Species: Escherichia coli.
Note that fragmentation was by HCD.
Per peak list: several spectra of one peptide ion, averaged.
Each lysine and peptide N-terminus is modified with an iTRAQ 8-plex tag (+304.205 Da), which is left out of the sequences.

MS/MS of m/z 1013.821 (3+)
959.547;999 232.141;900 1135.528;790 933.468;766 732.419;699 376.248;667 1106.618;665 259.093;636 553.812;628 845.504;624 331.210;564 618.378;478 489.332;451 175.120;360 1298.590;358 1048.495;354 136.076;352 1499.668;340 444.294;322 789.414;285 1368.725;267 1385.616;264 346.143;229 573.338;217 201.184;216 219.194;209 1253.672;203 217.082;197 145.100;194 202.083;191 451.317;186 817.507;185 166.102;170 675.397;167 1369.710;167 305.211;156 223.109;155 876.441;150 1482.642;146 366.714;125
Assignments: y1 +R at 175.120; y2 +G at 232.141; y3 +V at 331.210; y4 +I at 444.294; y5 +E at 573.338; y7 +SE at 789.414; y8 +S at 876.441; y9 +G at 933.468; y10 +D at 1048.495; y11 +S at 1135.528; y12 +Y at 1298.590; y13 +S at 1385.616; y14 +N at 1499.668; b1 +A at 376.248; b2 +L at 489.332; b3 +E at 618.378; b4 +G at 675.397; b5 +G at 732.419; b6 +I at 845.504; b7 +N at 959.547; b8 +F at 1106.618; b9 +F at 1253.672; b10 +D at 1368.725; y14-NH3 at 1482.642; a6 at 817.507; internal NS at 202.083; internal DT at 217.082; internal EE at 259.093; imm Y at 136.076; cleaved tag at 305.211; b10 isotope at 1369.710
First choice: ALEGGINFFDTANSYSDGSSEEIVGR 99%
Molecular formula: C124[13C]7H199N34[15N]O48
Monoisotopic mass: 3038.4412 Da
Share of listed intensity explained: 86%
From protein: 1-deoxyxylulose-5-phosphate synthase YajO (yajO, P77735)
Location: 47-72
Organism: Escherichia coli
Stretches of unproven order: T11-A12, S20-E21